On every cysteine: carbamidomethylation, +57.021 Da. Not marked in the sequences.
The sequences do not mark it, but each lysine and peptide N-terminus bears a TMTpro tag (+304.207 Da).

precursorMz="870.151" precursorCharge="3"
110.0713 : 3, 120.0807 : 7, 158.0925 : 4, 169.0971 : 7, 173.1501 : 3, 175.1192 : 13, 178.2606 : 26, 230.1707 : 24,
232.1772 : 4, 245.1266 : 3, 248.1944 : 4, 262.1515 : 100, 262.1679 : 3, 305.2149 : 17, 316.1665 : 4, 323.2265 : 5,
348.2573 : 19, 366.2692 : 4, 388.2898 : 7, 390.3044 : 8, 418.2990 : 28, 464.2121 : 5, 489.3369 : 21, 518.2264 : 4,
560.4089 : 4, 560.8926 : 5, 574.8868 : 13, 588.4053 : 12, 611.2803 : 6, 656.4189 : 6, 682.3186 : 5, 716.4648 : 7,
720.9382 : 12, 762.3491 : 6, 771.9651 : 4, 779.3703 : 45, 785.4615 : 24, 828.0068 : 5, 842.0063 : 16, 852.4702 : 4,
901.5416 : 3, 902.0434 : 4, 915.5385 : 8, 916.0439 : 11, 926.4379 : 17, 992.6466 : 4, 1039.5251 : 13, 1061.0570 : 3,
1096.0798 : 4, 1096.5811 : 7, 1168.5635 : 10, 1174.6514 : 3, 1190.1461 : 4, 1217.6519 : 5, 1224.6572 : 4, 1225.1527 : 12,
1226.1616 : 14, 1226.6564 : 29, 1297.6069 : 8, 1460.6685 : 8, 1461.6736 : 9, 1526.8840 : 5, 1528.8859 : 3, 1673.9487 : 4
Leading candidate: LAVQKYEELFPAFSDSR, confident
Modifications: only the fixed ones; Elemental formula: C108[13C]14H188N24[15N]4O34; Theoretical neutral mass: 2607.4194 Da; Bond coverage: 15 of 16; Protein match: Alpha-soluble NSF attachment protein (Napa, Q9DB05); Location: 223-239; Order not fixed by the main ion series: S14-D15
Annotated peaks:
m/z 262.15: y2
m/z 779.37: y7
m/z 418.30: b1
m/z 785.46: b8²⁺
m/z 489.34: b2
m/z 305.21: intact tag
m/z 926.44: y8
m/z 842.01: b9²⁺
m/z 175.12: y1
m/z 574.89: b5²⁺
m/z 1039.53: y9
m/z 588.41: b3
m/z 720.94: b7²⁺
m/z 916.04: b10²⁺ iso1
m/z 1168.56: y10
m/z 1461.67: y12 iso1
m/z 390.30: a1
m/z 915.54: b10²⁺
m/z 1297.61: y11
m/z 1460.67: y12
m/z 169.10: int. PA
m/z 716.46: b4
m/z 1096.58: y16²⁺ iso1
m/z 120.08: imm. F
m/z 611.28: y5
m/z 656.42: b6²⁺
m/z 762.35: y7-NH3
m/z 464.21: y4
m/z 682.32: y6
m/z 518.23: int. PAFSD
m/z 560.41: a3
m/z 1096.08: y16²⁺
m/z 316.17: int. FPA
m/z 158.09: y1-NH3
m/z 245.13: y2-NH3

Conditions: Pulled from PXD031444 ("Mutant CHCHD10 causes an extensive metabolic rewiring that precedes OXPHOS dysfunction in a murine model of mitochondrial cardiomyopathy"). This one is from Mus musculus. Sample details: material: heart. Proteins were digested with trypsin. Mass spectrometer Orbitrap Fusion Lumos, fragmentation HCD.